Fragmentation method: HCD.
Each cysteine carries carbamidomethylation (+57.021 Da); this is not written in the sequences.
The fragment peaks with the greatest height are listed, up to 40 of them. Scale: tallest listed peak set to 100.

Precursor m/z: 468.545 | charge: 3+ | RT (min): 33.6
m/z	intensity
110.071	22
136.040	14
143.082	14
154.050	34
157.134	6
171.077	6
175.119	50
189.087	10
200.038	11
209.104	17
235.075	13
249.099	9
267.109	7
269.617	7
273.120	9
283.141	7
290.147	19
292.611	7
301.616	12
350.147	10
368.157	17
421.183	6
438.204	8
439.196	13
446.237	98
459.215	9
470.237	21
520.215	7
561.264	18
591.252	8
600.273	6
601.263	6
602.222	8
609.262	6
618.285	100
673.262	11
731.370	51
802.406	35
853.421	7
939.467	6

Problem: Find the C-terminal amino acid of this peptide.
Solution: That is arginine (R).

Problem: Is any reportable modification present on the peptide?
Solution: Yes, the peptide is modified: oxidation on M2.

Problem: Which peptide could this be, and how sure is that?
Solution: SM[Oxidation]TEHALGDGVDR
Posterior probability: 99%

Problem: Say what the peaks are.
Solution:
- y1+, 175.119
- y2+, 290.147
- y4+, 446.237
- y5+, 561.264
- y6+, 618.285
- y7+, 731.370
- y8+, 802.406
- y9+, 939.467
- y9++, 470.237
- b2+, 235.075
- b5+, 602.222
- b5++, 301.616
- b6+, 673.262
- y2-NH3+, 273.120
- y6-H2O+, 600.273
- y6-NH3+, 601.263
- b2-CH4SO+, 171.077
- b5-H2O++, 292.611
- b6-CH4SO+, 609.262
- internal HA, 209.104
- internal EH-H2O, 249.099
- internal EH, 267.109
- internal TEH-H2O, 350.147
- internal TEH, 368.157
- internal TEHA, 439.196
- Imm-H, 110.071

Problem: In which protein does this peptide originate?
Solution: Protein Smaug homolog 1 (SAMD4A, Q9UPU9), residues 702 to 714.

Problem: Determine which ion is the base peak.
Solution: Ion: y6+. m/z: 618.285. Corresponds to the last 6 residues (GDGVDR), charge 1+.